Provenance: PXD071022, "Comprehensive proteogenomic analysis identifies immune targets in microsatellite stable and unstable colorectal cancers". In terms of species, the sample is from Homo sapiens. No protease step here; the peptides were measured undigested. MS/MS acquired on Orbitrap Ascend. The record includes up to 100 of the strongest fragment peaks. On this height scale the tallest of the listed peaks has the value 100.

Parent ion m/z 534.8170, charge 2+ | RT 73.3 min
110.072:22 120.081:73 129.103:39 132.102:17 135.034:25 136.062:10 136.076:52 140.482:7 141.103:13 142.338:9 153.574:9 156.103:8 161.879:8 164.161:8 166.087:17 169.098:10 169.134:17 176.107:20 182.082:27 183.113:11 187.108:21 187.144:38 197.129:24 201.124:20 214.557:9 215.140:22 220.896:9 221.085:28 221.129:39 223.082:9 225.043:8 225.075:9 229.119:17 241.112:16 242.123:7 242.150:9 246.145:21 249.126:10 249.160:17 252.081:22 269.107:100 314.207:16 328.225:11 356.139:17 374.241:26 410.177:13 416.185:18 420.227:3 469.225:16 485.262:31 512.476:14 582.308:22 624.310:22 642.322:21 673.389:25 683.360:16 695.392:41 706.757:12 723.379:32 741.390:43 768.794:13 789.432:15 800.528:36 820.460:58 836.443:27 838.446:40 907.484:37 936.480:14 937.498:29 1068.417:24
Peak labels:
132.102 → y1
246.145 → y2
374.241 → y3
800.528 → y7
269.107 → b2
356.139 → b3
469.225 → b4
582.308 → b5
695.392 → b6
229.119 → y2-NH3
241.112 → a2
314.207 → internal SLL
110.072 → imm H
Best hit: MHSLLIKNL [confident]
Mods: none; Calculated monoisotopic mass: 1067.6161 Da; Error: +3.1 ppm; Bond coverage: 7 of 8; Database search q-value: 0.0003; Protein: Coatomer subunit alpha (COPA, P53621); Position in protein: 432-440; Precursor neutral mass: 1067.619 Da; Residues the ladder does not order: M1-H2